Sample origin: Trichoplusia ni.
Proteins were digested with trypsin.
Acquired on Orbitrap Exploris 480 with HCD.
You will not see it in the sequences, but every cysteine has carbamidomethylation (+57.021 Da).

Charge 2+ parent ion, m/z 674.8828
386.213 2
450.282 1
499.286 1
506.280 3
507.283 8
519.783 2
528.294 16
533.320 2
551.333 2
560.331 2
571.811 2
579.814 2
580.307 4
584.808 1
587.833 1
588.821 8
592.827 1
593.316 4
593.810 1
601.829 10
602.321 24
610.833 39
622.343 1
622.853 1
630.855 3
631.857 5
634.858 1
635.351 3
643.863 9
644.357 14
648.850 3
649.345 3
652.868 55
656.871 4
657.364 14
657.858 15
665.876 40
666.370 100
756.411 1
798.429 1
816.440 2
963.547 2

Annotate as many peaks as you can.
450.282 (y_3); 551.333 (y_4); 963.547 (y_8); 560.331 (y_9²⁺); 386.213 (b_3); 798.429 (b_7); 528.294 (b_9²⁺); 601.829 (b_10²⁺); 533.320 (y_4-H2O); 519.783 (b_9-NH3²⁺); 592.827 (b_10-H2O²⁺); 593.316 (b_10-NH3²⁺); 665.876 (p-H2O²⁺); 666.370 (p-NH3²⁺)

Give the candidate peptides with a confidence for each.
QTRAGQRTRFK
Assignment confidence: confident

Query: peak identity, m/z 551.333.
Identity of m/z 551.333: y_4 - the last 4 residues (TRFK), charge 1+.

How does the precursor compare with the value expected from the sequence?
Theory gives m/z 674.8815; the error is then +2.0 ppm.